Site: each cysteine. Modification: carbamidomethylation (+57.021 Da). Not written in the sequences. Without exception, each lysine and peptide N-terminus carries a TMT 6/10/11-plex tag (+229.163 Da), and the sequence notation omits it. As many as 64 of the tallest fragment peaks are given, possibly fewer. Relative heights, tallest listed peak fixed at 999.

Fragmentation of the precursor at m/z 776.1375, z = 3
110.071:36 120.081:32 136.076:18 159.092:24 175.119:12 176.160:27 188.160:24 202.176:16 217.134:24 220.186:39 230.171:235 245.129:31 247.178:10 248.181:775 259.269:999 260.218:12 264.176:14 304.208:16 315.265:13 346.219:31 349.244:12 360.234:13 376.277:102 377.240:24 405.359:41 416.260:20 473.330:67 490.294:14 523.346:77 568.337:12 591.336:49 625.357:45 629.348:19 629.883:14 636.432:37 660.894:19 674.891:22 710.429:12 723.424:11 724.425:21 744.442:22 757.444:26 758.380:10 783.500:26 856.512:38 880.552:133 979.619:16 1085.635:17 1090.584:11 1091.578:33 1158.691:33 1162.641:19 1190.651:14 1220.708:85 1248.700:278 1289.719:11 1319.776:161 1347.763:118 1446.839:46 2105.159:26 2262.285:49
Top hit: FVDKEGNVVPFIFK, probability 0.90
Chemical formula: C104[13C]12H179N20[15N]3O26
Precursor mass error: +8.7 ppm
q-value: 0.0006
Source protein: Uncharacterized protein YqbN (yqbN, P45930)
Location: 34-47
Precursor neutral mass: 2325.391 Da
Order taken from the database: V2-D3, K4-N7
Peak labels:
b7	1248.700
cleaved tag	230.171
a8	1319.776
y5	880.552
b8	1347.763
y1	376.277
a7	1220.708
y2	523.346
b3	591.336
b9	1446.839
y3	636.432
Imm-F	120.081
y4	783.500
b1	377.240
y6	979.619
a1	349.244

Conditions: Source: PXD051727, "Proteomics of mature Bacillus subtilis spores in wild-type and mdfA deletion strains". Species of origin: Bacillus subtilis PY79. Sample details: strain: PY79; material: mature spores; extract: high pH reversed-phase peptide fraction; fraction: 8. Proteolysis: trypsin. Measurements were performed with Orbitrap Fusion as the instrument.